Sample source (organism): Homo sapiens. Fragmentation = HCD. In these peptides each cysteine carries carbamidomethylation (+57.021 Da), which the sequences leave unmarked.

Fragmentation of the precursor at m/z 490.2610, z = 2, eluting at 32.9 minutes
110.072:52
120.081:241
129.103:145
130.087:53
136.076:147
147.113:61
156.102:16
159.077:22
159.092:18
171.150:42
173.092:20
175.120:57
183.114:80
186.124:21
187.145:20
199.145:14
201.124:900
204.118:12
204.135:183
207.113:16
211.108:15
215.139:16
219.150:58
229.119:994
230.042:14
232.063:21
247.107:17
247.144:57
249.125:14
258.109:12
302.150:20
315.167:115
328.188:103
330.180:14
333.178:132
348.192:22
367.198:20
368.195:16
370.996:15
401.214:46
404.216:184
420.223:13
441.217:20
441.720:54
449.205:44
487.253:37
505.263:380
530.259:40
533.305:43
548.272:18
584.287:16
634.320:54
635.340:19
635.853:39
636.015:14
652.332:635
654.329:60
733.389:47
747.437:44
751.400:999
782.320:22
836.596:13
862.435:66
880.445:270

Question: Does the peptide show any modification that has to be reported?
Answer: No modification to report.

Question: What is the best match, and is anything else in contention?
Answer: VEVFTAEGK
Estimated probability: 0.99

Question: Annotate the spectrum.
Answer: 120.081 is immonium F; 129.103 is y1-H2O; 130.087 is y1-NH3; 147.113 is y1; 173.092 is internal TA; 186.124 is y2-H2O; 201.124 is a2; 204.135 is y2; 211.108 is b2-H2O; 219.150 is internal VF-CO; 229.119 is b2; 247.144 is internal VF; 249.125 is internal FT; 258.109 is internal AEG; 315.167 is y3-H2O; 328.188 is b3; 330.180 is internal VFT-H2O; 333.178 is y3; 348.192 is internal VFT; 367.198 is y7-H2O++; 404.216 is y4; 449.205 is internal FTAE; 487.253 is y5-H2O; 505.263 is y5; 634.320 is y6-H2O; 652.332 is y6; 733.389 is y7-H2O; 751.400 is y7; 862.435 is y8-H2O; 880.445 is y8